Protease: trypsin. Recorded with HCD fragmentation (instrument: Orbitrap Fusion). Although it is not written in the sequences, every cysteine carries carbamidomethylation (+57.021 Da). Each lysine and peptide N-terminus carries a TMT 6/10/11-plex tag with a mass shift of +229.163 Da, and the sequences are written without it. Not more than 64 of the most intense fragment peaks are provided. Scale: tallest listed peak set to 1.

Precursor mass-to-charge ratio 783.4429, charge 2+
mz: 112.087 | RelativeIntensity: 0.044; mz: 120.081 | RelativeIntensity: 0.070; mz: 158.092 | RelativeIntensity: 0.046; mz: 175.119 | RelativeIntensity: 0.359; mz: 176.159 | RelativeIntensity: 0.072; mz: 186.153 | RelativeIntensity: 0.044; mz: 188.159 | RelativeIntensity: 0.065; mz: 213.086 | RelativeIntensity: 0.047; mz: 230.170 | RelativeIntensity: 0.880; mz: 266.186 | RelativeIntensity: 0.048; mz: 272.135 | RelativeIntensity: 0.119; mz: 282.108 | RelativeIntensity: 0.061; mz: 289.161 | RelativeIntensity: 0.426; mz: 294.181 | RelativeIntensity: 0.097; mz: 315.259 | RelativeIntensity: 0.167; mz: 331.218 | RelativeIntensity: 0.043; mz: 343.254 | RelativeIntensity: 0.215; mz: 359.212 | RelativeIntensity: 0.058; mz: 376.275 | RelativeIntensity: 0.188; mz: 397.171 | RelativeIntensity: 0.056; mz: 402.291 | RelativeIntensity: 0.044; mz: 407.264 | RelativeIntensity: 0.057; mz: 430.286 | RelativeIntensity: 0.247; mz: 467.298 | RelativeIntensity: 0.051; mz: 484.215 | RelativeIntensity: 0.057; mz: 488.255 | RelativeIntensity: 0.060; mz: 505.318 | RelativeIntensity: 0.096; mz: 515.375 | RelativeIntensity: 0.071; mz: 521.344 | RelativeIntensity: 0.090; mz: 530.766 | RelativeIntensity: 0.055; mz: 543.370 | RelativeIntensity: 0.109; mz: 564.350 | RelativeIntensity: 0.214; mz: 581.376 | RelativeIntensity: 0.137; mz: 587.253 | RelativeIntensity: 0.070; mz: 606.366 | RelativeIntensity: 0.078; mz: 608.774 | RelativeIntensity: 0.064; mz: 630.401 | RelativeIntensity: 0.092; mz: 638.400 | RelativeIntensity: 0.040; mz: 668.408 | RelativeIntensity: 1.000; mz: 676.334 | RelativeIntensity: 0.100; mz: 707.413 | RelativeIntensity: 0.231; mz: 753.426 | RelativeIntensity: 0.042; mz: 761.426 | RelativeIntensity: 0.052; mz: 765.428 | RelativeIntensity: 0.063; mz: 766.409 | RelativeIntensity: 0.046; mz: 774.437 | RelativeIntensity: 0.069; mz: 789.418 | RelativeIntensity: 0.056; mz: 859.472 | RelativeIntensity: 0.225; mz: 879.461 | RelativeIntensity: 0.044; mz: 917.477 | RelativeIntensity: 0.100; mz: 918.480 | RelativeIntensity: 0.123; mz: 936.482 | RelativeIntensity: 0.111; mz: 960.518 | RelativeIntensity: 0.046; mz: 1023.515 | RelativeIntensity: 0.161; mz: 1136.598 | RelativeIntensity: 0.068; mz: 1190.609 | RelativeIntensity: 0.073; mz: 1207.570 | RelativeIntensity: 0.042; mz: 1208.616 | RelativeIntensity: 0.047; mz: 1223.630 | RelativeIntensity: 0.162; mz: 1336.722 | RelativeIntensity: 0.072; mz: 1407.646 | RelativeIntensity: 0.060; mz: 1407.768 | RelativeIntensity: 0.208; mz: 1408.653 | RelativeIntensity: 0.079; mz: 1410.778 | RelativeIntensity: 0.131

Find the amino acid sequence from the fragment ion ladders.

The 2+ precursor ion, m/z 783.4429, has neutral mass 1564.871 Da.

Stepping through the y ions from the C-terminus, beginning from water plus a proton (19.018):
y1 376.275: +357.257 = K(+229.16)
y2 505.318: +129.043 = E
y3 606.366: +101.048 = T
y4 707.413: +101.047 = T
y6 879.461: +172.048 = a gap that could be D + G
y7 936.482: +57.021 = G
y8 1023.515: +87.033 = S
y9 1136.598: +113.083 = L/I
y10 1223.630: +87.032 = S
Spacing between the final y ion and MH+: 342.25 = L/I with the terminal +229.16

Take a proton (1.007) as the start and read the b series from the N-terminus:
b1 343.254: +342.247 = L/I with the terminal +229.16
b2 430.286: +87.032 = S
b3 543.370: +113.084 = L/I
b4 630.401: +87.031 = S
b(n) 859.472: +229.071 = a gap that could be D + N
b(n) 960.518: +101.046 = T
b(n) 1190.609: +230.091 = a gap that could be E + T, or M + V
Delta mass, final b ion to full peptide (MH+ minus water): 357.26 = K(+229.16)

So far the sequence reads LSLSG[172.048]TTEK, with masses in place of the unread parts. I and L are not distinguished.

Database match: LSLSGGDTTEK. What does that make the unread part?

GD accounts for the 172.048 gap (calc. 172.048).
Peptide mass: 1564.871 Da (calculated).

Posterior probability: 0.99
Ion assignments: 230.170 tag ion | 430.286 b2 | 707.413 y4 | 859.472 b7 | 343.254 b1 | 376.275 y1 | 315.259 a1 | 1223.630 y10 | 1023.515 y8 | 918.480 y7-H2O | 936.482 y7 | 543.370 b3 | 505.318 y2 | 630.401 b4 | 606.366 y3 | 1190.609 b10 | 515.375 a3 | 774.437 precursor-H2O²⁺ | 1136.598 y9 | 960.518 b8 | 879.461 y6 | 402.291 a2